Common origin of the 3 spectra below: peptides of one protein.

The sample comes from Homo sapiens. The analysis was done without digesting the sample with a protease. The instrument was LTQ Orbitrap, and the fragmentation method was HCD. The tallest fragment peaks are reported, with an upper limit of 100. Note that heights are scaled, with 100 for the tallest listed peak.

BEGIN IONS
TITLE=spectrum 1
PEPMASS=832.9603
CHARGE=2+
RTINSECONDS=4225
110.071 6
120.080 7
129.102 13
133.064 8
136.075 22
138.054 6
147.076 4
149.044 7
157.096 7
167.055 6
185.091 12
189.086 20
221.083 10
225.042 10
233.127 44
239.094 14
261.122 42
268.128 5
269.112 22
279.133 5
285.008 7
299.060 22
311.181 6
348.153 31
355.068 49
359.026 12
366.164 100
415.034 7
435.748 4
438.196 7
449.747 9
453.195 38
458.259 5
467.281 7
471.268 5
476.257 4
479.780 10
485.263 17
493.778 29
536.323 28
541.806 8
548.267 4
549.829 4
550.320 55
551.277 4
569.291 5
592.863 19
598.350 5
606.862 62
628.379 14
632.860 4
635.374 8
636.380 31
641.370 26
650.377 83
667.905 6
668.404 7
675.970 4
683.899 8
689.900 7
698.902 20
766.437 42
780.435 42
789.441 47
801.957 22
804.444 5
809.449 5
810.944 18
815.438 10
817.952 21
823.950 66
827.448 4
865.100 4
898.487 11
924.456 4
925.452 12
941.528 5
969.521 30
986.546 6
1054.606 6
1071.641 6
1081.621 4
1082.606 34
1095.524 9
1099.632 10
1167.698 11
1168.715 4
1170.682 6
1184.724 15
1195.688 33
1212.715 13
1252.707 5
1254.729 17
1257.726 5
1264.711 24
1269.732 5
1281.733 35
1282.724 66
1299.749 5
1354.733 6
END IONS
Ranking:
* GPRRYTIAALLSPYS, probability 0.99
Peak identities:
m/z 136.075: imm. Y
m/z 157.096: SP-CO internal
m/z 185.091: SP internal
m/z 233.127: PY-CO internal
m/z 261.122: PY internal
m/z 269.112: y2
m/z 311.181: b3
m/z 348.153: y3-H2O
m/z 366.164: y3
m/z 449.747: b8-NH3++
m/z 453.195: y4
m/z 458.259: b8++
m/z 467.281: b4
m/z 485.263: b9-NH3++
m/z 493.778: b9++
m/z 541.806: b10-NH3++
m/z 548.267: y5-H2O
m/z 550.320: b10++
m/z 598.350: b11-NH3++
m/z 606.862: b11++
m/z 641.370: b12-H2O++
m/z 650.377: b12++
m/z 689.900: b13-H2O++
m/z 698.902: b13++
m/z 780.435: b14++
m/z 804.444: y14++
m/z 823.950: precursor-H2O++
m/z 827.448: b7-NH3
m/z 898.487: b8-NH3
m/z 969.521: b9-NH3
m/z 986.546: b9
m/z 1071.641: a10
m/z 1081.621: b10-H2O
m/z 1082.606: b10-NH3
m/z 1099.632: b10
m/z 1184.724: a11
m/z 1195.688: b11-NH3
m/z 1212.715: b11
m/z 1281.733: b12-H2O
m/z 1282.724: b12-NH3
m/z 1299.749: b12
m/z 1354.733: y12

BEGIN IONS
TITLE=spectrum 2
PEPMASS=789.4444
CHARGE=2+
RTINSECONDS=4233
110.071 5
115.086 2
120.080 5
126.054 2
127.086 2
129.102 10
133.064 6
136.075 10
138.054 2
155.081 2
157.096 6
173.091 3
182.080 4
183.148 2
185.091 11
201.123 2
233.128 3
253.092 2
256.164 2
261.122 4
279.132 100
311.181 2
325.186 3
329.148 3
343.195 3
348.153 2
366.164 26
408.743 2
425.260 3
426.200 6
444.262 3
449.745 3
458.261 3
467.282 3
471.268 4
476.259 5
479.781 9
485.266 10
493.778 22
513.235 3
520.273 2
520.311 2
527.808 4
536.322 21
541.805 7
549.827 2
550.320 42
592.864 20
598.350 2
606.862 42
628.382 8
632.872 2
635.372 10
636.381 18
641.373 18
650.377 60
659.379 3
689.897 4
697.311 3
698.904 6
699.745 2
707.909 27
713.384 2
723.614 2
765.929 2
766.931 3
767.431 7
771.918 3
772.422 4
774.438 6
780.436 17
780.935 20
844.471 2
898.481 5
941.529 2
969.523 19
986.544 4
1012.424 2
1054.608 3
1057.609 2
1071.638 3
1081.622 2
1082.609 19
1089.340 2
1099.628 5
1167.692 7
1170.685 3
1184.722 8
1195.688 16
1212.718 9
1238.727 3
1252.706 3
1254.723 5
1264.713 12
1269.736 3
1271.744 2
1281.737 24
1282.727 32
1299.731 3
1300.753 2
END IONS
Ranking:
* GPRRYTIAALLSPY, probability 0.99
Peak identities:
m/z 127.086: a2
m/z 136.075: imm. Y
m/z 155.081: b2
m/z 157.096: SP-CO internal
m/z 182.080: y1
m/z 185.091: SP internal
m/z 201.123: LS internal
m/z 256.164: IAA internal
m/z 261.122: y2-H2O
m/z 279.132: y2
m/z 311.181: b3
m/z 348.153: y3-H2O
m/z 366.164: y3
m/z 449.745: b8-NH3++
m/z 458.261: b8++
m/z 467.282: b4
m/z 485.266: b9-NH3++
m/z 493.778: b9++
m/z 541.805: b10-NH3++
m/z 550.320: b10++
m/z 598.350: b11-NH3++
m/z 606.862: b11++
m/z 641.373: b12-H2O++
m/z 650.377: b12++
m/z 689.897: b13-H2O++
m/z 698.904: b13++
m/z 713.384: b6-H2O
m/z 780.436: precursor-H2O++
m/z 780.935: precursor-H2O++ M+1
m/z 844.471: b7
m/z 898.481: b8-NH3
m/z 969.523: b9-NH3
m/z 986.544: b9
m/z 1071.638: a10
m/z 1081.622: b10-H2O
m/z 1082.609: b10-NH3
m/z 1099.628: b10
m/z 1184.722: a11
m/z 1195.688: b11-NH3
m/z 1212.718: b11
m/z 1281.737: b12-H2O
m/z 1282.727: b12-NH3

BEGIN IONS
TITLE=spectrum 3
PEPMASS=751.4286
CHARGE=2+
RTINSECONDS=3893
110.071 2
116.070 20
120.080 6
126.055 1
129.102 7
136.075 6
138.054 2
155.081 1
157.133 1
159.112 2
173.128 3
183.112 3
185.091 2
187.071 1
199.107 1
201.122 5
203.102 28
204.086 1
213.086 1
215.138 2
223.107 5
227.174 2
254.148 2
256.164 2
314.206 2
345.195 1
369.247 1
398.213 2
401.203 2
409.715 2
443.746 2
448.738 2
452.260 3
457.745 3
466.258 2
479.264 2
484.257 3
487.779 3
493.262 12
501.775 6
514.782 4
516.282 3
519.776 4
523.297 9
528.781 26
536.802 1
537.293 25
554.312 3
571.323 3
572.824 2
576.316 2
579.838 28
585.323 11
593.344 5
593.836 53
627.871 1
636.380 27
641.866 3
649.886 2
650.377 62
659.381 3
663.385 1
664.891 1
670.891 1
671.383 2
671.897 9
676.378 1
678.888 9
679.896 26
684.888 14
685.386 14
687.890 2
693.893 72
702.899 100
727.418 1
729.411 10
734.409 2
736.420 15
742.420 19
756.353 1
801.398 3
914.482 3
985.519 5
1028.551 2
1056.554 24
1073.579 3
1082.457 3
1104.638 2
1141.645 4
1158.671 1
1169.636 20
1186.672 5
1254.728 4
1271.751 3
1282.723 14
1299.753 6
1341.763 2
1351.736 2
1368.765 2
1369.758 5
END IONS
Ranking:
* SGPRRYTIAALLSP, probability 0.99
Peak identities:
m/z 116.070: y1
m/z 136.075: imm. Y
m/z 155.081: GP internal
m/z 173.128: LS-CO internal
m/z 183.112: LS-H2O internal
m/z 185.091: y2-H2O
m/z 201.122: LS internal
m/z 203.102: y2
m/z 215.138: TI internal
m/z 227.174: LL internal
m/z 256.164: IAA internal
m/z 314.206: LLS internal
m/z 369.247: IAAL internal
m/z 398.213: b4
m/z 401.203: b7-NH3++
m/z 409.715: b7++
m/z 457.745: b8-NH3++
m/z 466.258: b8++
m/z 493.262: b9-NH3++
m/z 501.775: b9++
m/z 528.781: b10-NH3++
m/z 537.293: b10++
m/z 554.312: b5
m/z 585.323: b11-NH3++
m/z 593.836: b11++
m/z 641.866: b12-NH3++
m/z 650.377: b12++
m/z 670.891: y12-NH3++
m/z 684.888: b13-H2O++
m/z 685.386: b13-NH3++
m/z 693.893: b13++
m/z 742.420: precursor-H2O++
m/z 801.398: b7-NH3
m/z 914.482: b8-NH3
m/z 985.519: b9-NH3
m/z 1056.554: b10-NH3
m/z 1073.579: b10
m/z 1104.638: y10
m/z 1158.671: a11
m/z 1169.636: b11-NH3
m/z 1186.672: b11
m/z 1271.751: a12
m/z 1282.723: b12-NH3
m/z 1299.753: b12
m/z 1368.765: b13-H2O
m/z 1369.758: b13-NH3

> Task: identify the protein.
Transthyretin (TTR, P02766).

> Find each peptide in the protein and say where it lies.
SGPRRYTIAALLSP (120-133), GPRRYTIAALLSPY (121-134), GPRRYTIAALLSPYS (121-135).

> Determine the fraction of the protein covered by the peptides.
Coverage 11% (16/147 residues).